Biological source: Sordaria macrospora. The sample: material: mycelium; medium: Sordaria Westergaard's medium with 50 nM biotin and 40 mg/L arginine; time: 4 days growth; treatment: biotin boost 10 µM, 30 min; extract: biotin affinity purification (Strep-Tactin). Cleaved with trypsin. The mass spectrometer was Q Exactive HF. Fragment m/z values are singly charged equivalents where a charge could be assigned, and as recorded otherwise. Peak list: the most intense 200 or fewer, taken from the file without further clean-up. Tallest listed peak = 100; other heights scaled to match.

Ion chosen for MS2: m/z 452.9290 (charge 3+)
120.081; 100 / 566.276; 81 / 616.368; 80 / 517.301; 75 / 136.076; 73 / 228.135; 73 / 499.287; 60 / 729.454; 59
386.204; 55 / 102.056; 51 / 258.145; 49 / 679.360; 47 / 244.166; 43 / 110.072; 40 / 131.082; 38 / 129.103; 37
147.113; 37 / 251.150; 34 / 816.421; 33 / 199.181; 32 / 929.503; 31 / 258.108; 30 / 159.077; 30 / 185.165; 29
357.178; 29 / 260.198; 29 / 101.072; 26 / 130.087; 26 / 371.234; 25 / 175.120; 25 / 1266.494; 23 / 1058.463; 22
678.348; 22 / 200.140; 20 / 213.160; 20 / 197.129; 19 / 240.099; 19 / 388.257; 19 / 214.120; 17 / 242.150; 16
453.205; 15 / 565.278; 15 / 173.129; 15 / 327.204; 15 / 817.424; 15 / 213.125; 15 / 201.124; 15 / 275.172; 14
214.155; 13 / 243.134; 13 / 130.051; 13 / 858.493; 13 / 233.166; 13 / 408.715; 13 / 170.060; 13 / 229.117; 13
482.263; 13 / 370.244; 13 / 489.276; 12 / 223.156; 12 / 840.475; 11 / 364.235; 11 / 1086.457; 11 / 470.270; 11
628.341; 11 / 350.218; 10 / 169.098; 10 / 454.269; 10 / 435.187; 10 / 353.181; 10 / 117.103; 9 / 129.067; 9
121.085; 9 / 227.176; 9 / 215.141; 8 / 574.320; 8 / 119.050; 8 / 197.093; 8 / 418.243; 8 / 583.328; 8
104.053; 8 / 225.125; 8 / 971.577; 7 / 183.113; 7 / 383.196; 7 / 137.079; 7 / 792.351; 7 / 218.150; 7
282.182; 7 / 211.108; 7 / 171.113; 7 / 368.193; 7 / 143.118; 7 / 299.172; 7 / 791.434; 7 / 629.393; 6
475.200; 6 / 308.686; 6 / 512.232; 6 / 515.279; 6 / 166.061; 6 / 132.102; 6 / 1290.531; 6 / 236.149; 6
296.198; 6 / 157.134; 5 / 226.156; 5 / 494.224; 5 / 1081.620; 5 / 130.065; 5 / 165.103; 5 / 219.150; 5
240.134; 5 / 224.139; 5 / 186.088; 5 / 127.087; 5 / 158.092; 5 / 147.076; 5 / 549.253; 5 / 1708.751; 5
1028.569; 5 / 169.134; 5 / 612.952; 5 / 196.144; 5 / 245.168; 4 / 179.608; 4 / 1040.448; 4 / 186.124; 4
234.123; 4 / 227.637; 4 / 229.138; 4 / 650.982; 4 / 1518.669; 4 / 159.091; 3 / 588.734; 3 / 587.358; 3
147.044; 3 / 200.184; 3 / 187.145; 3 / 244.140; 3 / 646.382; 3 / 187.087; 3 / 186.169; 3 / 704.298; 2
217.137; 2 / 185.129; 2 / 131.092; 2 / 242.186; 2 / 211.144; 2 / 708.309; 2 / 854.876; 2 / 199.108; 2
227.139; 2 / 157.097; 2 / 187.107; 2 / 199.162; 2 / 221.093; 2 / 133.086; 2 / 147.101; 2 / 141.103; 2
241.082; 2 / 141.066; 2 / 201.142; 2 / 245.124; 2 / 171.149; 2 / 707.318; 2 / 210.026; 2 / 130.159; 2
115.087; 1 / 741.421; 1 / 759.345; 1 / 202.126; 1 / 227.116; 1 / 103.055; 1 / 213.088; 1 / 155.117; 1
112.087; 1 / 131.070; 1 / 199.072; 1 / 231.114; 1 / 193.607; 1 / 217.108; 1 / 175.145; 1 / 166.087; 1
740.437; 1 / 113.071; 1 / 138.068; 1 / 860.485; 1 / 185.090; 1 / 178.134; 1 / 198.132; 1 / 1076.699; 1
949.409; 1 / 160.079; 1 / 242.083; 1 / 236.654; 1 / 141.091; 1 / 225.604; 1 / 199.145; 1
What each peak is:
y1 +K	147.113
y2 +L	260.198
y3 +Q	388.257
y4 +E	517.301
y5 +V	616.368
y5++	308.686
y6 +L	729.454
y7 +E	858.493
y8 +I	971.577
b2 +SA	159.077
b3 +V	258.145
b4 +Q	386.204
b5 +I	499.287
b6 +E	628.341
b7 +L	741.421
b8 +V	840.475
y1-H2O	129.103
y1-NH3	130.087
y2-H2O	242.186
y3-H2O	370.244
y3-NH3	371.234
y9-H2O	1081.620
b2-H2O	141.066
b3-H2O	240.134
b4-H2O	368.193
b5-NH3	482.263
a2	131.082
internal AVQ	299.172
internal VEQ	357.178
imm Q	101.072
imm E	102.056
b2 13C	160.079
Proposed peptide: SAVQIELVEQLK, 99%
Modifications: none | Error: -0.6 ppm | Explained intensity: 34% | Backbone bonds with an ion: 10 of 11 | Source protein: Kinesin-like protein (SMACR_04781, A0A8S9A8R2) | Protein's organism: Sordaria macrospora | Measured neutral mass: 1355.765 Da | Order taken from the database: S1-A2